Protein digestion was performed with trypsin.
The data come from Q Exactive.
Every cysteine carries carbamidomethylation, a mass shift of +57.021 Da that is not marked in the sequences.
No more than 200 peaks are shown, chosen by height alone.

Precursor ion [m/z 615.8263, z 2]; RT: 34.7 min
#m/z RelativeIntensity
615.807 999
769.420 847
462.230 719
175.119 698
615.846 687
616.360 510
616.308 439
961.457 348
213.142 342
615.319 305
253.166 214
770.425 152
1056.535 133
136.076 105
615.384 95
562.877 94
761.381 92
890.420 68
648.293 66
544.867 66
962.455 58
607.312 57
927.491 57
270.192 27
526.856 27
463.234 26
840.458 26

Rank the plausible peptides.
  LRAELADASER	99%

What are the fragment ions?
y1 at 175.12; b2-NH3 at 253.17; b2 at 270.19; y4 at 462.23; y4 13C at 463.23; p-NH3²⁺ at 607.31; y6 at 648.29; y7 at 761.38; b7 at 769.42; b7 13C at 770.43; b8 at 840.46; y8 at 890.42; b9 at 927.49; y9 at 961.46; y9 13C at 962.46; b10 at 1056.54

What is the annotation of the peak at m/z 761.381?
m/z 761.381 is labelled y7, which refers to the last 7 residues (LADASER), charge 1+.

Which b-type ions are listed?
b2, b7, b8, b9 and b10.